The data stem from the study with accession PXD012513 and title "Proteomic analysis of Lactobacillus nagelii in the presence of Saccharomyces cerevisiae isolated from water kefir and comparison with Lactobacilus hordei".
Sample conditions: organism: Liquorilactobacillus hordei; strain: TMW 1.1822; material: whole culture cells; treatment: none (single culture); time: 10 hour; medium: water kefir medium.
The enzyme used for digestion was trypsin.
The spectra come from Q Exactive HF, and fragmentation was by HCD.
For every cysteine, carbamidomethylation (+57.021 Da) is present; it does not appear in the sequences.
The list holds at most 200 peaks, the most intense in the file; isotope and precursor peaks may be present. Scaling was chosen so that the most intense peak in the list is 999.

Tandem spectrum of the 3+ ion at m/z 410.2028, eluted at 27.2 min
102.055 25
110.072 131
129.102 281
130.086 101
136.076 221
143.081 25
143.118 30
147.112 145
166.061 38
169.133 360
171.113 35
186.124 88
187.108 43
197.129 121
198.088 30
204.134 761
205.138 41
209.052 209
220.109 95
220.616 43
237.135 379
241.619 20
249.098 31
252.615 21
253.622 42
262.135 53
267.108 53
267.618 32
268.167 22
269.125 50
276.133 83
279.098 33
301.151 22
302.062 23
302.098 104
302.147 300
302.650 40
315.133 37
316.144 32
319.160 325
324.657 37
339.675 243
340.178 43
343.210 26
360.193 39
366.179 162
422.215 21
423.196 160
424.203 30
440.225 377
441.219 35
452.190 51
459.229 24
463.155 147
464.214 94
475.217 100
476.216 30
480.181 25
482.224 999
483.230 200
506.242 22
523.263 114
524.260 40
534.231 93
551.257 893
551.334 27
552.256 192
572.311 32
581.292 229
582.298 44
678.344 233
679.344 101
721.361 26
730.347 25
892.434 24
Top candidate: VHEGQPVYDGK
ID confidence: 99%
Alternative assignments: n/a
Formula: C54H81N15O18 | Calculated mass: 1227.5884 Da | Share of listed intensity explained: 79% | Cleavages seen: 9 of 10 | Precursor neutral mass: 1227.587 Da | Order taken from the database: V1-H2
Peak annotations:
* 482.224 = y4
* 551.257 = b5
* 204.134 = y2
* 237.135 = b2
* 169.133 = PV-CO internal
* 319.160 = y3
* 129.102 = y1-H2O
* 339.675 = y6++
* 678.344 = y6
* 581.292 = y5
* 136.076 = immonium Y
* 483.230 = y4 isotope
* 552.256 = b5 isotope
* 366.179 = b3
* 423.196 = b4
* 147.112 = y1
* 110.072 = immonium H
* 197.129 = PV internal
* 523.263 = a5
* 679.344 = y6 isotope
* 130.086 = y1-NH3
* 475.217 = PVYD internal
* 464.214 = y4-H2O
* 534.231 = b5-NH3
* 186.124 = y2-H2O
* 276.133 = b5++
* 267.108 = HE internal
* 452.190 = HEGQ internal
* 582.298 = y5 isotope
* 340.178 = y6++ isotope
* 187.108 = y2-NH3
* 205.138 = y2 isotope
* 360.193 = PVY internal
* 324.657 = b6++
* 279.098 = YD internal
* 267.618 = b5-NH3++
* 316.144 = b6-NH3++
* 249.098 = HE-H2O internal
* 476.216 = PVYD internal isotope
* 424.203 = b4 isotope
* 730.347 = b7-NH3
* 102.055 = immonium E
* 892.434 = b8-H2O
* 301.151 = y3-H2O
* 241.619 = y4++